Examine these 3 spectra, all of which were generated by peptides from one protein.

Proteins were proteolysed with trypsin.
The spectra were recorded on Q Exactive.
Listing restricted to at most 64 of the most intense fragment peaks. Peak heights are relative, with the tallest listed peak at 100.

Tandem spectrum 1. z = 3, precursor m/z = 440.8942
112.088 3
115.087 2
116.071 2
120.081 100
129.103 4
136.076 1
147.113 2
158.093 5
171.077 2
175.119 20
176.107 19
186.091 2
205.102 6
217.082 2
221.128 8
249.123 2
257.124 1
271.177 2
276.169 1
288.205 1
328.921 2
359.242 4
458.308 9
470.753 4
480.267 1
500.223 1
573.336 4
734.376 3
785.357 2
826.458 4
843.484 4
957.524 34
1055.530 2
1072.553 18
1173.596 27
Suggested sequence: FTDNGGRDVALR [almost certain, 99%]
Fragment matches: 112.088 (imm R-NH3), 120.081 (imm F), 158.093 (y1-NH3), 175.119 (y1), 217.082 (int TD), 221.128 (a2), 249.123 (b2), 271.177 (y2-NH3), 288.205 (y2), 359.242 (y3), 458.308 (y4), 470.753 (y9-NH3^2), 573.336 (y5), 826.458 (y8-NH3), 843.484 (y8), 957.524 (y9), 1055.530 (y10-NH3), 1072.553 (y10), 1173.596 (y11)

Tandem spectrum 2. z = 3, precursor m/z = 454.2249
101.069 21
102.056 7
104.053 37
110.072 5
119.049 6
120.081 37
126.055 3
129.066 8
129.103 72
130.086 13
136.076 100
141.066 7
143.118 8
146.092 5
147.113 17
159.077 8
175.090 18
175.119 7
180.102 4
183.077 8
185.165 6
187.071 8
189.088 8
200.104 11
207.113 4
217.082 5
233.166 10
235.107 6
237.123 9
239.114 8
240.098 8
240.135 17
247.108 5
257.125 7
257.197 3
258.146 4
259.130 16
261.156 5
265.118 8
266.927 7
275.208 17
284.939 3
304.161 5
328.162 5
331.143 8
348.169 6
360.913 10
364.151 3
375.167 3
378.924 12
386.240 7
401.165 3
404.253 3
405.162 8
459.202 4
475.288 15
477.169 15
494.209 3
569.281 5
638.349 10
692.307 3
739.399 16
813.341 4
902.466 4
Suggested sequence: MAQQYTYAEKK [almost certain, 99%]
Fragment matches: 101.069 (imm Q), 102.056 (imm E), 104.053 (imm M), 129.103 (y1-H2O), 130.086 (y1-NH3), 136.076 (imm Y), 147.113 (y1), 175.090 (a2), 257.197 (y2-H2O), 275.208 (y2), 328.162 (int AQQ), 331.143 (b3), 364.151 (int YAE), 386.240 (y3-H2O), 404.253 (y3), 459.202 (b4), 475.288 (y4), 638.349 (y5), 739.399 (y6), 902.466 (y7)

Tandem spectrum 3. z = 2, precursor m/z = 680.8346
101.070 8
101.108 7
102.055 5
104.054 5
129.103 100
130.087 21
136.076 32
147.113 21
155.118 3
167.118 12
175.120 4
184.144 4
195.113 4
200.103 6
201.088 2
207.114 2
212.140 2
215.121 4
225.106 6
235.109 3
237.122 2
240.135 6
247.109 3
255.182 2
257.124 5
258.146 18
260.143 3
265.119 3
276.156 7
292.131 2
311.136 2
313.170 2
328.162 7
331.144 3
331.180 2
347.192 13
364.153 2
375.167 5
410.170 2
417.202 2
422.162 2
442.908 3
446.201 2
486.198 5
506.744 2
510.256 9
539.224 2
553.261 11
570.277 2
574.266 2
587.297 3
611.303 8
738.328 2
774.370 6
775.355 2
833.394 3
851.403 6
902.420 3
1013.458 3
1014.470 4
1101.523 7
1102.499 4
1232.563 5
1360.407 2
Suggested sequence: KMAQQYTYAEK [almost certain, 99%]
Fragment matches: 101.070 (imm Q), 101.108 (a1), 102.055 (imm E), 104.054 (imm M), 129.103 (y1-H2O), 130.087 (y1-NH3), 136.076 (imm Y), 147.113 (y1), 200.103 (int AQ), 201.088 (int AE), 207.114 (int YA-CO), 235.109 (int YA), 237.122 (int YT-CO), 247.109 (int YT-H2O), 257.124 (int QQ), 258.146 (y2-H2O), 260.143 (b2), 265.119 (int YT), 276.156 (y2), 292.131 (int QY), 313.170 (b3-H2O), 328.162 (int AQQ), 331.144 (int MAQ), 331.180 (b3), 347.192 (y3), 364.153 (int YAE), 417.202 (b7-H2O^2), 506.744 (y8-H2O^2), 510.256 (y4), 587.297 (b5), 611.303 (y5), 774.370 (y6), 833.394 (b7-H2O), 851.403 (b7), 902.420 (y7), 1013.458 (y8-NH3), 1014.470 (b8), 1101.523 (y9), 1232.563 (y10)

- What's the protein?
  Histidine--tRNA ligase (hisS, A0AAE6M688, Treponema phagedenis).

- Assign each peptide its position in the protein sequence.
  FTDNGGRDVALR (69-80), KMAQQYTYAEK (384-394), MAQQYTYAEKK (385-395).

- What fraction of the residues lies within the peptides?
  5% of the sequence (24 out of 442 residues).